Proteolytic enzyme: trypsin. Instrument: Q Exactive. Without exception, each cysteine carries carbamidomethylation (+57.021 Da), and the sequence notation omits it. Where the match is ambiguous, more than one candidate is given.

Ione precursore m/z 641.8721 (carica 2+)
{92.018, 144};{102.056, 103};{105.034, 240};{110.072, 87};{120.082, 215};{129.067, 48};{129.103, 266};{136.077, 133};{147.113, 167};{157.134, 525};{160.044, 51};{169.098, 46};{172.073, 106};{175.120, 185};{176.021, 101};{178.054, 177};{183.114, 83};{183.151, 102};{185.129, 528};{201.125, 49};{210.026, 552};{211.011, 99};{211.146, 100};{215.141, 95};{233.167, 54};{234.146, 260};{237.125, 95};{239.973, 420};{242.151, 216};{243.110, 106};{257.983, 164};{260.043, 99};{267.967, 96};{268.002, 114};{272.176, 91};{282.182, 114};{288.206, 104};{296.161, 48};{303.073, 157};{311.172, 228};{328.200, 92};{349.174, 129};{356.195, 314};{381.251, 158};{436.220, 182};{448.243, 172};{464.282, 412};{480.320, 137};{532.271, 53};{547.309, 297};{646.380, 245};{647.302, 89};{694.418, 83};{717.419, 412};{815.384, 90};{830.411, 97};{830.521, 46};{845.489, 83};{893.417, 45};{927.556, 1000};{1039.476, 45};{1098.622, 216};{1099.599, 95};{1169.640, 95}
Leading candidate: LAGNPLAVVVDSK, probability 99%
Mods: none
Precursor mass error: +0.3 ppm
Explained intensity: 57%
Bond coverage: 10 of 12
Precursor neutral mass: 1281.730 Da
Fragment assignments: 147.113 is y1, 234.146 is y2, 349.174 is y3, 448.243 is y4, 547.309 is y5, 646.380 is y6, 717.419 is y7, 927.556 is y9, 464.282 is y9(2+), 1098.622 is y11, 185.129 is b2, 242.151 is b3, 356.195 is b4, 129.103 is y1-H2O, 436.220 is b5-NH3, 157.134 is a2, 328.200 is a4, 129.067 is int(AG), 172.073 is int(GN), 183.151 is int(PL-CO), 211.146 is int(PL), 243.110 is int(AGN), 282.182 is int(PLA), 381.251 is int(PLAV), 480.320 is int(PLAVV)